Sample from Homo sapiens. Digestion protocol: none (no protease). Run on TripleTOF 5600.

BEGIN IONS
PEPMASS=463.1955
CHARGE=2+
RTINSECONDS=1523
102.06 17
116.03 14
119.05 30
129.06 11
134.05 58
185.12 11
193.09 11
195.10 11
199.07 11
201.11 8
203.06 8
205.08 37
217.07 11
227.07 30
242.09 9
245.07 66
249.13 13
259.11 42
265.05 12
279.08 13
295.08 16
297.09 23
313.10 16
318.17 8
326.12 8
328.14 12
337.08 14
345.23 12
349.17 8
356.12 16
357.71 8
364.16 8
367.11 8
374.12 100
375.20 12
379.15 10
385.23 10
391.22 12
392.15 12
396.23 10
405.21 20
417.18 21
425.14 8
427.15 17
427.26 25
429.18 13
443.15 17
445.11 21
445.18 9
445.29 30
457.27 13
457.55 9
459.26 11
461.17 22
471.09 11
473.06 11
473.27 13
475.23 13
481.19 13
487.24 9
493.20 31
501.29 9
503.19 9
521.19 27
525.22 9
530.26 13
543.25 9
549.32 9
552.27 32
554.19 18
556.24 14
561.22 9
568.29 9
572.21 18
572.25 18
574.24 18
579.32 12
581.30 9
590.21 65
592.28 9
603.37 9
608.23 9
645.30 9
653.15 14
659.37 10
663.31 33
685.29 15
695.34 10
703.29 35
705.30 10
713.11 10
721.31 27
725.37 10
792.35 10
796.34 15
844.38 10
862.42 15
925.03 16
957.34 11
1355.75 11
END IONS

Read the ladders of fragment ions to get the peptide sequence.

With m/z 463.1955 and charge 2+, the precursor has a neutral mass of 924.376 Da.

y series (read from the C-terminus; start 19.018, water plus a proton):
y1 134.05: +115.03 = D
y2 205.08: +71.03 = A
y3 318.17: +113.09 = L/I
y4 405.21: +87.04 = S
y5 552.27: +147.06 = F
y7 796.34: +244.07 = perhaps D + E, or M(+15.99) + P (order unknown)
Gap from the last y ion to MH+: 129.04 = tentatively E

b ions in order from the N-terminus, measured from a proton (1.007):
b2 245.07: +244.06 = perhaps D + E (order unknown)
b3 374.12: +129.05 = E
b4 521.19: +147.07 = F
b5 608.23: +87.04 = S
b6 721.31: +113.08 = L/I
b7 792.35: +71.04 = A
Remainder from the last b ion to MH+ minus water: 115.02 = D

Given the precursor mass, the b ion at 245.07 and the y ion at 796.34 break bonds that are 115.02 apart: D

Result: [129.04]DEFSLAD, incomplete where a mass is shown. L stands for leucine or isoleucine, which have the same mass.

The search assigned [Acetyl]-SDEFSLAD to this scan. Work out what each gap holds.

The gap of 129.04 is [Acetyl]-S, calculated 129.043.
The peptide's calculated mass is 924.371 Da.

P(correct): 99%
Fragment matches:
* 102.06 = a1
* 116.03 = y1-H2O
* 134.05 = y1
* 205.08 = y2
* 217.07 = a2
* 227.07 = b2-H2O
* 245.07 = b2
* 318.17 = y3
* 356.12 = b3-H2O
* 374.12 = b3
* 392.15 = internal DEF
* 405.21 = y4
* 493.20 = a4
* 503.19 = b4-H2O
* 521.19 = b4
* 552.27 = y5
* 590.21 = b5-H2O
* 608.23 = b5
* 663.31 = y6-H2O
* 703.29 = b6-H2O
* 721.31 = b6
* 792.35 = b7
* 796.34 = y7